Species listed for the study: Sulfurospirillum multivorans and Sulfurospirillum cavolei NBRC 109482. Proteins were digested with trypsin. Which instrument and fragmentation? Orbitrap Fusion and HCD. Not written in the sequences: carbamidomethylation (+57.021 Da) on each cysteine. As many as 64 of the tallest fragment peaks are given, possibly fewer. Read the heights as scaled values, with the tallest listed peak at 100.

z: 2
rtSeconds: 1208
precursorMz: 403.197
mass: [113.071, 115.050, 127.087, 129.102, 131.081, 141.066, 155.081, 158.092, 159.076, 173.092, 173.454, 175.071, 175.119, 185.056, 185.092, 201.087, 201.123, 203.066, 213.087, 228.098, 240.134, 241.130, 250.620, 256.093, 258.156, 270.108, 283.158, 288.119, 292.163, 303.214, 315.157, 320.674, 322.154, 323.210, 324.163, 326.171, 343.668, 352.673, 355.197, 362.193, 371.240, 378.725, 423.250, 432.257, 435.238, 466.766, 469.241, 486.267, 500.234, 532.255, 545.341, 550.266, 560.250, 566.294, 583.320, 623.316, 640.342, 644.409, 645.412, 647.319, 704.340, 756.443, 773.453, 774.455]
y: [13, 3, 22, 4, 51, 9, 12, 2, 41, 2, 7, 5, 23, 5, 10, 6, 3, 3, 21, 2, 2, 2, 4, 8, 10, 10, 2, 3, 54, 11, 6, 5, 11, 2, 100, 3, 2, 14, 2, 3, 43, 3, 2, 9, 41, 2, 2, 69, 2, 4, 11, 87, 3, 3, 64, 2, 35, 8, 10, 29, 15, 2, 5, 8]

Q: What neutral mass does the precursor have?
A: The calculation (m/z − 1.00728) × 2 returns 804.379 Da.

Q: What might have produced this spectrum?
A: {"TGPDLM(ox)R": "firm, 99%"}

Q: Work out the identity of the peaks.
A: y1 (175.12); y2 (322.15); y3 (435.24); y4 (550.27); y5 (647.32); y5^2 (324.16); y6 (704.34); y6^2 (352.67); b2 (159.08); y1-NH3 (158.09); y2-CH4SO (258.16); y3-CH4SO (371.24); y4-CH4SO (486.27); y4-H2O (532.26); y5-CH4SO (583.32); y5-CH4SO^2 (292.16); y5-H2O^2 (315.16); y6-CH4SO (640.34); y6-CH4SO^2 (320.67); y6-H2O^2 (343.67); b2-H2O (141.07); a2 (131.08); int. GP-CO (127.09); int. GP (155.08); int. PD-CO (185.09); int. PD (213.09); int. GPD (270.11); int. PDL (326.17)
Probably co-isolated: GTDSAEVIEKR (3+, m/z 402.21): y2 (303.21); y3 (432.26); y4 (545.34); y5 (644.41); y6 (773.45)